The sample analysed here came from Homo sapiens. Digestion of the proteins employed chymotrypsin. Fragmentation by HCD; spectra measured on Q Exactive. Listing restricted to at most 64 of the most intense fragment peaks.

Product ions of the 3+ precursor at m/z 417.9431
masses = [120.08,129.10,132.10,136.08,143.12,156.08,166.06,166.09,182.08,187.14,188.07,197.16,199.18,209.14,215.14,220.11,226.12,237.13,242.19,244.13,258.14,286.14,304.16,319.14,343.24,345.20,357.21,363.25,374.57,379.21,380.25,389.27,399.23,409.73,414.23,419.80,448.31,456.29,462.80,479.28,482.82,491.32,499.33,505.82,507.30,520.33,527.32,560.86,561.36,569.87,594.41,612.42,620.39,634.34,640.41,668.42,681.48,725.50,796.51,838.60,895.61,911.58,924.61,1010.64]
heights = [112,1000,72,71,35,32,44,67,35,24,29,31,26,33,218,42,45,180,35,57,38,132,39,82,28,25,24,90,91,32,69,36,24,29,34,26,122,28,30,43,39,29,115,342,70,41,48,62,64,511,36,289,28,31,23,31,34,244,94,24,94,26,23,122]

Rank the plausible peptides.
IKDGLIIRKPV, confident, 99%

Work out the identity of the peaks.
y2	215.14
y3	343.24
y4	499.33
y5	612.42
y6	725.50
y6^2	363.25
y7	838.60
y7^2	419.80
y8	895.61
y8^2	448.31
y9	1010.64
y9^2	505.82
y10^2	569.87
y10^3	380.25
b2	242.19
b3	357.21
b4	414.23
b5	527.32
y10-H2O^2	560.86
y10-NH3^2	561.36
int KD	244.13
int DGL	286.14